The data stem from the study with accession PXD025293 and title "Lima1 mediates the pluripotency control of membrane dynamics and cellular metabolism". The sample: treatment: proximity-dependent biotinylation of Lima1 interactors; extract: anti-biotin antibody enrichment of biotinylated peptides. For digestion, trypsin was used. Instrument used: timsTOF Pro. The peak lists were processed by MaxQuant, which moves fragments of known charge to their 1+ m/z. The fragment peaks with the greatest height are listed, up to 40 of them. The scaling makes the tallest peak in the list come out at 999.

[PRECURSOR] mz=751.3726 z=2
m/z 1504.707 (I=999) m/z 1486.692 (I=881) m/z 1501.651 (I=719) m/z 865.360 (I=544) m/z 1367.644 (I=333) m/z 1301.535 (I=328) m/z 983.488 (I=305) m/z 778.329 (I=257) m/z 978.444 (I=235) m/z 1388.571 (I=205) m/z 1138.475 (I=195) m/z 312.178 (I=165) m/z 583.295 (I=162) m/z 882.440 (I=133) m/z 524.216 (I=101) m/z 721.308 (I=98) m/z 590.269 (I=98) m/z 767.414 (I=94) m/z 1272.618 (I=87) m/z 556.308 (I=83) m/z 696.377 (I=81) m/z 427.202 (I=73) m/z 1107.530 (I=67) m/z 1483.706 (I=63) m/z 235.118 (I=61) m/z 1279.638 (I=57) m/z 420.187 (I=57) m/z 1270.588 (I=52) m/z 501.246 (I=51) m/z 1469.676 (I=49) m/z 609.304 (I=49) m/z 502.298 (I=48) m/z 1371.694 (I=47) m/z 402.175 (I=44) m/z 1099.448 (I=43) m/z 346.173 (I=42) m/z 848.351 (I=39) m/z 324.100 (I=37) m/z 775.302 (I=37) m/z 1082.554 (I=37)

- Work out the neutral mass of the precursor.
  The value is 1500.731 Da, the product of (m/z − 1.00728) and 2.

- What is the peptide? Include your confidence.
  {"GFNTVTDAIGVDHR": 0.99}

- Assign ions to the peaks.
  y2 312.178, y3 427.202, y5 583.295, y6 696.377, y7 767.414, y8 882.440, y9 983.488, y10 1082.554, b4 420.187, y12-H2O 1279.638, b4-H2O 402.175, b5-H2O 501.246

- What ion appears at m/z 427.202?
  It is y3 at m/z 427.202: the last 3 residues (DHR), charge 1+.

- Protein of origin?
  Dihydroorotate dehydrogenase (quinone), mitochondrial (Dhodh, O35435), residues 381 to 394.

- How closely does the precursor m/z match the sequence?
  The calculated value is m/z 751.3733, and the resulting error is -1.0 ppm.